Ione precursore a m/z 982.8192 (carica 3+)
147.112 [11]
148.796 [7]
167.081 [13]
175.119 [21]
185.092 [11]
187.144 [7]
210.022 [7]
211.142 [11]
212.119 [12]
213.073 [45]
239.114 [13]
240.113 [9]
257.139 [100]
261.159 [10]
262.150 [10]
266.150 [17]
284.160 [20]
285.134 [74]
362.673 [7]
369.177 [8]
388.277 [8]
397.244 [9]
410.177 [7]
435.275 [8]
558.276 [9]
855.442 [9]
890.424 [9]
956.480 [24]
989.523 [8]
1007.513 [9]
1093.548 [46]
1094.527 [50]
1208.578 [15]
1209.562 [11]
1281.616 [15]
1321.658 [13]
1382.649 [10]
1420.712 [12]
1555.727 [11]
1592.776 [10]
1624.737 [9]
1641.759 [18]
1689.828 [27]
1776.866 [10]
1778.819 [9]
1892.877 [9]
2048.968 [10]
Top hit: HFPSVIFAGVDSPGDVLDHTYQELFR (good)
Modifications: none | Theoretical neutral mass: 2945.4348 Da | Mass error: +0.3 ppm | Backbone bonds with an ion: 12 of 25 | Source protein: Protein TASOR 2 (TASOR2, Q5VWN6) | Position in protein: 2253-2278 | Neutral mass: 2945.436 Da | Residues whose order the peaks leave open: H1-F2, P3-G9, V10-D11, G14-D15, H19-T20, Y21-E23, L24-F25
Peak assignments:
| m/z | ion |
|---|---|
| 175.119 | y1 |
| 435.275 | y3 |
| 855.442 | y6 |
| 1093.548 | y8 |
| 1208.578 | y9 |
| 1321.658 | y10 |
| 1420.712 | y11 |
| 1592.776 | y13 |
| 1689.828 | y14 |
| 1776.866 | y15 |
| 285.134 | b2 |
| 956.480 | b9 |
| 257.139 | a2 |
| 167.081 | internal PS-H2O |
| 185.092 | internal PS |
| 239.114 | internal HT |
| 261.159 | internal IF |
| 266.150 | internal PSV-H2O |
| 284.160 | internal PSV |
| 369.177 | internal PGDV |
| 397.244 | internal PSVI |

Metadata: Sample from Homo sapiens. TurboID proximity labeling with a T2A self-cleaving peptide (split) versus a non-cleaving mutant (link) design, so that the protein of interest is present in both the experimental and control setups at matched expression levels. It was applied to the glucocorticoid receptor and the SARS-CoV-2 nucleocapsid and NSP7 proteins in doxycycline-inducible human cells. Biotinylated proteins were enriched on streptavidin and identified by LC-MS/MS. Recorded for this sample: material: cells; extract: streptavidin pull-down of biotinylated proteins. The peptides come from proteins digested with trypsin. The instrument in this experiment was Q Exactive HF. Multiply charged fragments may be listed at their singly charged m/z, since the data were charge-deconvoluted.